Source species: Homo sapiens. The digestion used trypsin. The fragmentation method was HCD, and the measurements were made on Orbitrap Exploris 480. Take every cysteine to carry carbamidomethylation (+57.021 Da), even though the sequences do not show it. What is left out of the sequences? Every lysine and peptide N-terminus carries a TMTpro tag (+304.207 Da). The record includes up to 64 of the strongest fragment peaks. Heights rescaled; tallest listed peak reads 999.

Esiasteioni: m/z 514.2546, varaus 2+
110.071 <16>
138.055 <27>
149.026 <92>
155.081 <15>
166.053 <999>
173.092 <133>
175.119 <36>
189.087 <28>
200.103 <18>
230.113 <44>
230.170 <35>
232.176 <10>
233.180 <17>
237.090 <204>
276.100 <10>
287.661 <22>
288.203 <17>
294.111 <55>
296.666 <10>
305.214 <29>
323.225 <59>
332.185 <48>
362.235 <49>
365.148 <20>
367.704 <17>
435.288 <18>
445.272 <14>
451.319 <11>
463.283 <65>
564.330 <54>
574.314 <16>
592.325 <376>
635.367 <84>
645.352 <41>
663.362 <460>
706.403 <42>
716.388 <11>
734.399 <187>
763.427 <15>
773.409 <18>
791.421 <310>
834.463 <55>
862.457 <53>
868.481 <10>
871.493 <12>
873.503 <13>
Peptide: GTEAAGAM(+15.99)
Posterior probability: 99%
Lower-ranked matches: nothing close
Intensity explained: 87% | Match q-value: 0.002 | Protein match: Alpha-1-antitrypsin (SERPINA1, P01009) | Position in protein: 368-375 | Observed mass: 1026.495 Da
Peak labels: 166.053 y1, 173.092 y2-64, 200.103 int. AAG, 230.113 y3-64, 237.090 y2, 276.100 y3-18, 294.111 y3, 305.214 tag ion, 362.235 b1, 365.148 y4, 435.288 a2, 445.272 b2-18, 463.283 b2, 564.330 a3, 574.314 b3-18, 592.325 b3, 635.367 a4, 645.352 b4-18, 663.362 b4, 706.403 a5, 716.388 b5-18, 734.399 b5, 763.427 a6, 773.409 b6-18, 791.421 b6, 834.463 a7, 862.457 b7